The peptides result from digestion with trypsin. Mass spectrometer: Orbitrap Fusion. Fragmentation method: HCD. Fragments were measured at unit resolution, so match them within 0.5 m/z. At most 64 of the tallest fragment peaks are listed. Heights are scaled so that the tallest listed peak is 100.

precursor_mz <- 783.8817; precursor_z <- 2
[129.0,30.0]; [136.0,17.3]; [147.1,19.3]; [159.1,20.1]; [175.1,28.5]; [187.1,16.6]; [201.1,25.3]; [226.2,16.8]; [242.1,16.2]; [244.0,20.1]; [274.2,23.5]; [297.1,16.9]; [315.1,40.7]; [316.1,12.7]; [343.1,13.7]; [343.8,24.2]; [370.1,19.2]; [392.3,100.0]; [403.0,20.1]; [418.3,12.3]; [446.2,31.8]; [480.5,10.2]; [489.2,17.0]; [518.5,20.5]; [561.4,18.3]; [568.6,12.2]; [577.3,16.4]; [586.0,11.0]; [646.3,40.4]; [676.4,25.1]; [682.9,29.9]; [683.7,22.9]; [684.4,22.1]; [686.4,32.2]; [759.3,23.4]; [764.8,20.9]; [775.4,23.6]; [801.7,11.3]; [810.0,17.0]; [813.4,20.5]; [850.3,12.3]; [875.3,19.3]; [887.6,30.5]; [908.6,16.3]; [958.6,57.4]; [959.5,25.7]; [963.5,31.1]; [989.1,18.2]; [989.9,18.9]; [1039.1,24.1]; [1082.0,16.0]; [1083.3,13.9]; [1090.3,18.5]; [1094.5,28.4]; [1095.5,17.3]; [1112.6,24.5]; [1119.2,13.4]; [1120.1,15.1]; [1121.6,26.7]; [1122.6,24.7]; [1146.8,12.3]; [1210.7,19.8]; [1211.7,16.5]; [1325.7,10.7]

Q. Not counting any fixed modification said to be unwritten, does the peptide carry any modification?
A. No, none to report.

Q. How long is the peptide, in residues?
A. The peptide has 13 residues.

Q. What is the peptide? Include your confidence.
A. AENMYAQIKDEVR (99%)

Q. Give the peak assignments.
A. 136.0: Imm-Y, 175.1: y1, 201.1: b2, 274.2: y2, 297.1: b3-H2O, 315.1: b3, 418.3: a4, 446.2: b4, 561.4: y9 2+, 646.3: y5, 759.3: y6, 887.6: y7, 958.6: y8, 959.5: y8 M+1, 1121.6: y9